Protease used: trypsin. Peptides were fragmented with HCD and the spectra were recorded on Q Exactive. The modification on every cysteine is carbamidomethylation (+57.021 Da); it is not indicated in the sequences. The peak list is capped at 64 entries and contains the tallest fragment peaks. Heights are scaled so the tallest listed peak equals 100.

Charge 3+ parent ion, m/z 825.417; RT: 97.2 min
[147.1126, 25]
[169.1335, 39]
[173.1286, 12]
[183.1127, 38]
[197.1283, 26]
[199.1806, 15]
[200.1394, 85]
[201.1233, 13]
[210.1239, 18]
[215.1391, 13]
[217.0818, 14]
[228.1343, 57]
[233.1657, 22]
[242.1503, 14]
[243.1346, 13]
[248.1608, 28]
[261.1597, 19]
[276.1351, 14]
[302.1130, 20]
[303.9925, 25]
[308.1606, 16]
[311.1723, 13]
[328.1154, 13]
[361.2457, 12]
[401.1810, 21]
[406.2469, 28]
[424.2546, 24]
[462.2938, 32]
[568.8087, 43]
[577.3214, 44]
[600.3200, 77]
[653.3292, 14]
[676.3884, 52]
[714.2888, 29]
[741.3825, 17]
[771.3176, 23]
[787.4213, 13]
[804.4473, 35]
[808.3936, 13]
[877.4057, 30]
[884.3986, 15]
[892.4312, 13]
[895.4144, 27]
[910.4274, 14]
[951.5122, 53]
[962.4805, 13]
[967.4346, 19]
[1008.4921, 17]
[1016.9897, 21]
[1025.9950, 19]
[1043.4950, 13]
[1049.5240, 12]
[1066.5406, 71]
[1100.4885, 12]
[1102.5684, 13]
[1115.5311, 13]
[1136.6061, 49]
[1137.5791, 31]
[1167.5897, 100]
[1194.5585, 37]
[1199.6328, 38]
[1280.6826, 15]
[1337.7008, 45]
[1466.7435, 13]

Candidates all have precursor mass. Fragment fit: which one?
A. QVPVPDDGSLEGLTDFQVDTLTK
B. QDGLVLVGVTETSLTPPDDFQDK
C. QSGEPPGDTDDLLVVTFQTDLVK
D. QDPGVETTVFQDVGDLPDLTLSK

A, namely QVPVPDDGSLEGLTDFQVDTLTK.

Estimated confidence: confident
Annotation: 1167.5897 y10 | 200.1394 a2 | 1066.5406 y9 | 228.1343 b2 | 951.5122 y8 | 676.3884 y6 | 1337.7008 y12 | 577.3214 y5 | 169.1335 int(VP-CO) | 183.1127 int(SL-H2O) | 1194.5585 b12 | 804.4473 y7 | 462.2938 y4 | 877.4057 b9-H2O | 406.2469 b4-H2O | 248.1608 y2 | 895.4144 b9 | 197.1283 int(VP) | 147.1126 y1 | 424.2546 b4 | 1016.9897 y19-H2O 2+ | 1025.9950 y19 2+ | 210.1239 b2-H2O | 1008.4921 b10 | 308.1606 b3-NH3 | 1280.6826 y11 | 217.0818 int(TD) | 276.1351 int(FQ) | 1466.7435 y13 | 243.1346 int(LE) | 808.3936 b8 | 201.1233 int(SL) | 328.1154 int(PDD) | 1115.5311 y21-NH3 2+ | 787.4213 y7-NH3 | 215.1391 int(LT) | 1049.5240 y9-NH3 | 361.2457 y3 | 173.1286 int(SL-CO)